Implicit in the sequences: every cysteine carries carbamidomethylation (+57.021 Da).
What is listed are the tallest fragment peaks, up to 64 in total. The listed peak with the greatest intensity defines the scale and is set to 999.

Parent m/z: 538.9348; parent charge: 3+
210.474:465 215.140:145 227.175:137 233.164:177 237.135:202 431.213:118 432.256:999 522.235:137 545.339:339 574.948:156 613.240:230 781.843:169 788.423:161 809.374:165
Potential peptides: {"VHSECLTGDALGSLR": 0.90}
Modifications: only the fixed ones
Formula: C66H111N21O24S
Error: -0.4 ppm
Explained intensity: 61%
Bonds covered: 6 of 14
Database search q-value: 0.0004
Precursor neutral mass: 1613.783 Da
Ions assigned: 432.256 [y4] | 545.339 [y5] | 613.240 [b5] | 237.135 [b2] | 788.423 [y8] | 215.140 [int LT] | 431.213 [y12+++]

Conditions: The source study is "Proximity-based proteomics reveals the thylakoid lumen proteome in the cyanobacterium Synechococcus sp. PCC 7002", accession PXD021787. Organisms in this study: Synechococcus sp. and Picosynechococcus sp. PCC 7002. In vivo biotin-phenol/H2O2 labelling, bead-beating lysis in RIPA buffer, streptavidin bead enrichment, on-bead trypsin digestion, STAGE-tip desalting; nanoLC on BEH C18 with a 160 min gradient, Q Exactive HF-X top-12 DDA; MaxQuant LFQ. Experimental condition: strain: PCC 7002; material: cells; medium: A+ medium, 37 °C, continuous light; treatment: biotin-phenol 2.5 mM 30 min then H2O2 10 mM 1 min (APEX2 labelling); extract: streptavidin enrichment of biotinylated proteins, on-bead trypsin digest. Proteolysis: trypsin. MS used: Q Exactive HF-X. The peak lists were processed by MaxQuant, which moves fragments of known charge to their 1+ m/z.